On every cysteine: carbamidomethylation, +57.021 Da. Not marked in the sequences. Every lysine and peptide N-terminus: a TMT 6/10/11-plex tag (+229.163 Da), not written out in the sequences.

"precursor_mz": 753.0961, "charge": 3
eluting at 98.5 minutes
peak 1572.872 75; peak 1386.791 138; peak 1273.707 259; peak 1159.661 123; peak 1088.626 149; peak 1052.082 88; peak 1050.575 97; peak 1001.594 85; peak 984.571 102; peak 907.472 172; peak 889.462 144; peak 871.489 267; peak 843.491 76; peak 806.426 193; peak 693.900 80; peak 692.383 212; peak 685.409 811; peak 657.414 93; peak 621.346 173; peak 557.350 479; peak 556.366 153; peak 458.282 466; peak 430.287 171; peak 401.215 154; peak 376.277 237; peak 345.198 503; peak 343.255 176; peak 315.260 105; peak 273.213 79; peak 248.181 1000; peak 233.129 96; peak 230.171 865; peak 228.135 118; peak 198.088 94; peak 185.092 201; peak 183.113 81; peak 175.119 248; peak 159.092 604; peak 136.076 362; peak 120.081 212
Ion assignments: whole tag at 230.171, b4 at 685.409, imm W at 159.092, b1 at 345.198, b3 at 557.350, b2 at 458.282, b5 at 871.489, y10 at 1273.707, y1 at 175.119, a2 at 430.287, y3 at 401.215, y8 at 1088.626, y11 at 1386.791, y9 at 1159.661, internal-VQ at 228.135, b6 at 984.571, a4 at 657.414, y7 at 1001.594, y11++ at 693.900, a5 at 843.491, y12 at 1572.872
Proposed peptide: DIVQWLNASSGVKPER (99%)
Modified residues: only the fixed ones
Calculated mass: 2256.2632 Da
Precursor error: +1.4 ppm
Share of listed intensity explained: 60%
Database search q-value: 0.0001
Protein's organism: Mus musculus

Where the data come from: This one is from Mus musculus. Recorded for this sample: material: spinal cord, Triton X-100 insoluble fraction; extract: 0.5% Triton X-100 insoluble fraction. The protease here was trypsin. Measurements were performed with Orbitrap Fusion Lumos as the instrument.